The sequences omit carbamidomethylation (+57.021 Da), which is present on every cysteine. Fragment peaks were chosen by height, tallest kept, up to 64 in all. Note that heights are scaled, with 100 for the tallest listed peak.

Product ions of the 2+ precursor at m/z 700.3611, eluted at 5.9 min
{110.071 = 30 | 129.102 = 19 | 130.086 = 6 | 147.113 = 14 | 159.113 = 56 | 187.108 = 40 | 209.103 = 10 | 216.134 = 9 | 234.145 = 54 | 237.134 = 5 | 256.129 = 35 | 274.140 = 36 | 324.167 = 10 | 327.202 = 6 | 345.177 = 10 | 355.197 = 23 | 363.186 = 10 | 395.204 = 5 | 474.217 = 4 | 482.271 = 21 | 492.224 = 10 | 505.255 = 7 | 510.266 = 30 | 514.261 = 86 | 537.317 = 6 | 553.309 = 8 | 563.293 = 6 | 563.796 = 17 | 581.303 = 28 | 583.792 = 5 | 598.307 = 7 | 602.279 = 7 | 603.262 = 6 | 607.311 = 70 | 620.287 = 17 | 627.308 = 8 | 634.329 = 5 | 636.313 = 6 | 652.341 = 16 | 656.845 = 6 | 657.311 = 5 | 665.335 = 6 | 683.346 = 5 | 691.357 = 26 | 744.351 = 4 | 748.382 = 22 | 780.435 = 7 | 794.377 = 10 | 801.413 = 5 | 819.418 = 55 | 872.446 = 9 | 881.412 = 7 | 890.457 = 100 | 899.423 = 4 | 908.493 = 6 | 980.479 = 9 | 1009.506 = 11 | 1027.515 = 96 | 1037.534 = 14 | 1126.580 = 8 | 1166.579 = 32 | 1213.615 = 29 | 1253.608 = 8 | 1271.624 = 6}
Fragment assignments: 147.11 = y1 +K | 234.15 = y2 +S | 363.19 = y3 +E | 492.22 = y4 +E | 620.29 = y5 +Q | 748.38 = y6 +K | 819.42 = y7 +A | 890.46 = y8 +A | 1027.52 = y9 +H | 514.26 = y9^2 | 1126.58 = y10 +V | 563.80 = y10^2 | 1213.62 = y11 +S | 607.31 = y11^2 | 656.85 = y12^2 +V | 187.11 = b2 +SV | 274.14 = b3 +S | 510.27 = b5 +VH | 581.30 = b6 +A | 652.34 = b7 +A | 780.44 = b8 +K | 908.49 = b9 +Q | 1037.53 = b10 +E | 1166.58 = b11 +E | 583.79 = b11^2 | 1253.61 = b12 +S | 627.31 = b12^2 | 129.10 = y1-H2O | 130.09 = y1-NH3 | 216.13 = y2-H2O | 345.18 = y3-H2O | 474.22 = y4-H2O | 602.28 = y5-H2O | 603.26 = y5-NH3 | 801.41 = y7-H2O | 872.45 = y8-H2O | 1009.51 = y9-H2O | 505.26 = y9-H2O^2 | 598.31 = y11-H2O^2 | 256.13 = b3-H2O | 355.20 = b4-H2O | 563.29 = b6-H2O | 634.33 = b7-H2O | 159.11 = a2 | 482.27 = a5 | 553.31 = a6 | 691.36 = p-H2O^2 | 209.10 = int. HA | 237.13 = int. VH | 324.17 = int. SVH | 395.20 = int. SVHA | 110.07 = immonium H
Shortlist:
1. SVSVHAAKQEESK: confident
Formula: C58H98N18O22 | Calculated monoisotopic mass: 1398.7103 Da | Precursor mass error: -1.9 ppm | Explained intensity: 94% | Bond coverage: 12 of 12 | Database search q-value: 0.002 | Taxon: Homo sapiens | Measured neutral mass: 1398.708 Da

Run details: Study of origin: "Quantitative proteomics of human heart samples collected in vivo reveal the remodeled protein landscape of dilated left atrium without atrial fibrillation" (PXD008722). Biological source: Homo sapiens. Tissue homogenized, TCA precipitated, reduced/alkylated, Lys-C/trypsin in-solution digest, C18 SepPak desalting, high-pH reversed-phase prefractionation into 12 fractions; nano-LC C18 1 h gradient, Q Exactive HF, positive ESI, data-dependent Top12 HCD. Peptides were produced with trypsin as the protease. Precursors were fragmented using HCD.